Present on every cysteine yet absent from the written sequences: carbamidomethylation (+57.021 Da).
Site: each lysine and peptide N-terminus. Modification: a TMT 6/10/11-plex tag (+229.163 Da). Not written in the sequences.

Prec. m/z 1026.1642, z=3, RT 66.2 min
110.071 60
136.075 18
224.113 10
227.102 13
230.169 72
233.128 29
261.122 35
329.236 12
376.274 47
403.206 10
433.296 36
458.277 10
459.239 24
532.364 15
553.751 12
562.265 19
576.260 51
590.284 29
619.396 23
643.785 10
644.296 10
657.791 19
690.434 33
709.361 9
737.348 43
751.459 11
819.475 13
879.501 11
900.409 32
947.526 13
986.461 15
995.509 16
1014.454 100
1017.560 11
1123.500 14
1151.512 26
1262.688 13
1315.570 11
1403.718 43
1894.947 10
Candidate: NDMFYNHYPYVPETEQEASVGK [0.99]
Intensity explained: 80%
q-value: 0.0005
Protein: WD repeat and FYVE domain-containing protein 3 (Wdfy3, Q6VNB8)
Location: 2386-2407
Taxon: Mus musculus
Order taken from the database: N1-D2, P9-V11, P12-E15
Labelled peaks: 110.071 (immonium H), 136.075 (immonium Y), 227.102 (internal-PE), 230.169 (intact tag), 233.128 (internal-YP-CO), 261.122 (internal-YP), 376.274 (y1), 433.296 (y2), 459.239 (b2), 532.364 (y3), 576.260 (b7++), 590.284 (b3), 619.396 (y4), 657.791 (b8++), 690.434 (y5), 737.348 (b4), 819.475 (y6), 900.409 (b5), 947.526 (y7), 986.461 (a6), 1014.454 (b6), 1151.512 (b7), 1403.718 (y11)

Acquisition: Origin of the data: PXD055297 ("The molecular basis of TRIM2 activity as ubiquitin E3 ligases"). Organisms in this study: Homo sapiens and Mus musculus. Proteolysis was carried out with trypsin. Acquired with HCD fragmentation.